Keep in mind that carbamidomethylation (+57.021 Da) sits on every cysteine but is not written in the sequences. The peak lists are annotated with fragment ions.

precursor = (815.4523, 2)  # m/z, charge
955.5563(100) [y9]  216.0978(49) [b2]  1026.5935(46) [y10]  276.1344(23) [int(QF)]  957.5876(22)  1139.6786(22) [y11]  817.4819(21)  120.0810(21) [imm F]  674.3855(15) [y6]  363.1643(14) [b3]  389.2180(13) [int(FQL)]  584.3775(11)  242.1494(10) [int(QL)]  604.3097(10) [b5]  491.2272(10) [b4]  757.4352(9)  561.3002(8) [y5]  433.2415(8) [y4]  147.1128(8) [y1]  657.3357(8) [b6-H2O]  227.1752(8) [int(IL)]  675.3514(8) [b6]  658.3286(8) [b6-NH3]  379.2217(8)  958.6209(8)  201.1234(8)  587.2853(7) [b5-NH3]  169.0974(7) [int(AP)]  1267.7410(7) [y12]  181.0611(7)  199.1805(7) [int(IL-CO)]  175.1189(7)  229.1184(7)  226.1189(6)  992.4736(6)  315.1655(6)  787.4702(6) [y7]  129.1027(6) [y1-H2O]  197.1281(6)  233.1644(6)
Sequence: SQFQLAPAILQGQTK - near certain
Elemental formula: C73H120N20O22
Calculated mass: 1628.8886 Da
Precursor mass error: +0.9 ppm
Measured neutral mass: 1628.890 Da
Residues the ladder does not order: S1-Q2, P7-A8, G12-T14

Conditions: Species sampled: Homo sapiens. Experimental condition: material: peripheral blood mononuclear cell nuclear extract; treatment: none (nuclear proteome); extract: nuclear extract, FASP digest; method: label-free, SAX fractionation; fraction: SAX pH 11. Fragment ions were generated by HCD.